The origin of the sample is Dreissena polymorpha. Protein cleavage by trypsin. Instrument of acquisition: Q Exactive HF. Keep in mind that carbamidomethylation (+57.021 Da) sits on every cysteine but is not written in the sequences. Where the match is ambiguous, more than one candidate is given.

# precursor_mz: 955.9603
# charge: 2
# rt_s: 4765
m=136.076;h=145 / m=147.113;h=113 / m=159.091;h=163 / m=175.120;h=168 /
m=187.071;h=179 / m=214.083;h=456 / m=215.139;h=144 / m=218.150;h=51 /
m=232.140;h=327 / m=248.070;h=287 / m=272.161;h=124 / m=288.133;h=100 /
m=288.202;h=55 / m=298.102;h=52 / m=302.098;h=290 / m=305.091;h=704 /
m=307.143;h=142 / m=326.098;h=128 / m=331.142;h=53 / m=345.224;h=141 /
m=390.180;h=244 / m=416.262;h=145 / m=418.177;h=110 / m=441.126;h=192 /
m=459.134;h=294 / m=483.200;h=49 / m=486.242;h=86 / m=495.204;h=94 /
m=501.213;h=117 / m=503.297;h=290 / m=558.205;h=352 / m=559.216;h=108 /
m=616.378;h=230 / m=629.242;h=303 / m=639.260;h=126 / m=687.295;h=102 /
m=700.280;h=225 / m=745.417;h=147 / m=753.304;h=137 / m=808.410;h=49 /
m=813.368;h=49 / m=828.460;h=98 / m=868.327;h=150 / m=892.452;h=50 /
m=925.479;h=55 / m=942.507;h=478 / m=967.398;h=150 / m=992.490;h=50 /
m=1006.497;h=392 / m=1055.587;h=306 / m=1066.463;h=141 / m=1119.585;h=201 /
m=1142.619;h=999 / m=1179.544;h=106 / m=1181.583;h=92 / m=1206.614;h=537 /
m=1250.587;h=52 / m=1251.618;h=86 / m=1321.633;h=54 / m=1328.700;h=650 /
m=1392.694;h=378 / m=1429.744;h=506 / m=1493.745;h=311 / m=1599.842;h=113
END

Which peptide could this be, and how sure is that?
SCGLTWSINM(ox)ELSALGR
Confidence: confident, 99%

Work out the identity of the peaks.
[(1142.619, "y11-CH4SO"), (305.091, "b3"), (1328.700, "y12-CH4SO"), (1206.614, "y11"), (1429.744, "y13-CH4SO"), (942.507, "y9-CH4SO"), (1006.497, "y9"), (1392.694, "y12"), (232.140, "y2"), (1493.745, "y13"), (1055.587, "y10-CH4SO"), (503.297, "y5"), (248.070, "b2"), (390.180, "a4"), (616.378, "y6"), (1119.585, "y10"), (175.120, "y1"), (159.091, "W immonium"), (745.417, "y7"), (416.262, "y4"), (345.224, "y3"), (272.161, "int. GLT"), (501.213, "b5-H2O"), (1599.842, "y15-CH4SO"), (418.177, "b4"), (687.295, "b6-H2O"), (828.460, "y8-CH4SO"), (331.142, "int. CGL"), (892.452, "y8")]

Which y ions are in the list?
y1, y2, y3, y4, y5, y6, y7, y8, y9, y10, y11, y12 and y13.

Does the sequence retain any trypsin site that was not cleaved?
No.

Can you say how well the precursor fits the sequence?
Error +1.8 ppm vs. calculated m/z 955.9586.